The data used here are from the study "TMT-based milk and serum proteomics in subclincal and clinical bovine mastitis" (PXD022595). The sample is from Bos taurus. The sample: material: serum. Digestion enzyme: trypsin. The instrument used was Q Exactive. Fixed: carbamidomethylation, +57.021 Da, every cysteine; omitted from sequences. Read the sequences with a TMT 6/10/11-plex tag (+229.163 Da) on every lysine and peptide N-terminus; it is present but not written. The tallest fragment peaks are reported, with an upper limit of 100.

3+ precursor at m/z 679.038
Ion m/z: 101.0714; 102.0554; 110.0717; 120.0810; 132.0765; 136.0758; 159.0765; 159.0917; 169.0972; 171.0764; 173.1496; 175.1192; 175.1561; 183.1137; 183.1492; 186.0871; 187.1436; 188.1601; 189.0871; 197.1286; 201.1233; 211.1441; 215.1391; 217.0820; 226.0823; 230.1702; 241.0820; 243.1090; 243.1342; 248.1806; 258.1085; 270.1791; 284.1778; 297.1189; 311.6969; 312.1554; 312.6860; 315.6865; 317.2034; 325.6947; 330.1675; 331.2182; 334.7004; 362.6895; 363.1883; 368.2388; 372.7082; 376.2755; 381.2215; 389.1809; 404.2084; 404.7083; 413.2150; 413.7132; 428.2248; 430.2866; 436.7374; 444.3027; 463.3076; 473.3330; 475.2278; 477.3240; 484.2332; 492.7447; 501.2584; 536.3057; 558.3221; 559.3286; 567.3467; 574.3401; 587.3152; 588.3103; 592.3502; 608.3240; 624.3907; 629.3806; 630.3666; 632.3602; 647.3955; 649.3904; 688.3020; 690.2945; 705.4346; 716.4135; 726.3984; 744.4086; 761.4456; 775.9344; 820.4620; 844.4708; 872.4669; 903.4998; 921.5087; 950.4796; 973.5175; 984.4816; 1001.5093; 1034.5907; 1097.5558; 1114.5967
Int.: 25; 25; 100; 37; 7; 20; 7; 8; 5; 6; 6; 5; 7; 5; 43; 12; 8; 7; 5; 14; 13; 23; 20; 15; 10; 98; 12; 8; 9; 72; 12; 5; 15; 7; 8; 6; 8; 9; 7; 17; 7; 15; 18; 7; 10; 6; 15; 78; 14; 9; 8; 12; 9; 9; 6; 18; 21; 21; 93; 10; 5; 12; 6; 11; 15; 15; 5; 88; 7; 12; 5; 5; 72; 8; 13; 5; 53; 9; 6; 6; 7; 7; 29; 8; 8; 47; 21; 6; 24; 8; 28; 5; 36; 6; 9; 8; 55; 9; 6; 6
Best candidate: TLDANQEITDLESK [99%]
Molecular formula: C81[13C]8H149N19[15N]2O32; Theoretical neutral mass: 2034.0887 Da; Cleavages seen: 13 of 13; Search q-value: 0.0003; From protein: Complement component 5 (C5, A0A0F6QMJ3); Precursor neutral mass: 2034.092 Da
Identified fragments:
immonium Q: 101.0714
immonium E: 102.0554
intact tag: 230.1702
internal-ITD-H2O: 312.1554
internal-ITD: 330.1675
b1: 331.2182
y1: 376.2755
b2: 444.3027
y2: 463.3076
b3: 559.3286
y3-H2O: 574.3401
y3: 592.3502
b4: 630.3666
y4: 705.4346
a5: 716.4135
b5-H2O: 726.3984
b5: 744.4086
y5: 820.4620
a6: 844.4708
b6: 872.4669
y6-H2O: 903.4998
y6: 921.5087
a7: 973.5175
b7-NH3: 984.4816
b7: 1001.5093
y7: 1034.5907
b8: 1114.5967